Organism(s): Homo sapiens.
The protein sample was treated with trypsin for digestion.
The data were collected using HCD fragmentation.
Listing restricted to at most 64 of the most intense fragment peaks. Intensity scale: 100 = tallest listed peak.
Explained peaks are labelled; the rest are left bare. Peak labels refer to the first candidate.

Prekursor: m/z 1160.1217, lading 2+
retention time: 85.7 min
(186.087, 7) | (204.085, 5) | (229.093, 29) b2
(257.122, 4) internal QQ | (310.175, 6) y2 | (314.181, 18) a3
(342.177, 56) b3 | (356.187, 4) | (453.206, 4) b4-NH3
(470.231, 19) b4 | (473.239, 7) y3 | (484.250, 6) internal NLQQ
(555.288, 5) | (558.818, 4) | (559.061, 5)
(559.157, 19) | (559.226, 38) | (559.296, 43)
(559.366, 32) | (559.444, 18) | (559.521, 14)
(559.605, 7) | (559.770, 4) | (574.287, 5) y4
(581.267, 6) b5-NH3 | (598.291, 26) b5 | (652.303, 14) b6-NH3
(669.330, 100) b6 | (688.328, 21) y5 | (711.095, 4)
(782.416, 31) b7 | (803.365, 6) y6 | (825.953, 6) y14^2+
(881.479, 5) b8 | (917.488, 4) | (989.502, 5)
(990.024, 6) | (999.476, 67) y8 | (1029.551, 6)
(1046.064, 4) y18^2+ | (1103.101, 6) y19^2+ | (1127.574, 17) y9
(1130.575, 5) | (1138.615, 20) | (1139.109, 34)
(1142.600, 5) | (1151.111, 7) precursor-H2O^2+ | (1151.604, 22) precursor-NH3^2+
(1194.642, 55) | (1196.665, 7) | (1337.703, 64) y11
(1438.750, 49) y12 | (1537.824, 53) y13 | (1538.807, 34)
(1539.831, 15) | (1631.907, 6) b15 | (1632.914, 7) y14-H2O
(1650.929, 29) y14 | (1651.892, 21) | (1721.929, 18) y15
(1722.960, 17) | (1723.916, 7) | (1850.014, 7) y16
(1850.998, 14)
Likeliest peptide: [Carbamyl]-ANLQQAIVTPLKPVDNTYYK
Match probability: 0.99
Modified residues: carbamylation on the N-terminus; Elemental formula: C105H167N27O32; Monoisotopic mass: 2318.2270 Da; Precursor error: +0.8 ppm; Taxon: Homo sapiens; Neutral mass: 2318.229 Da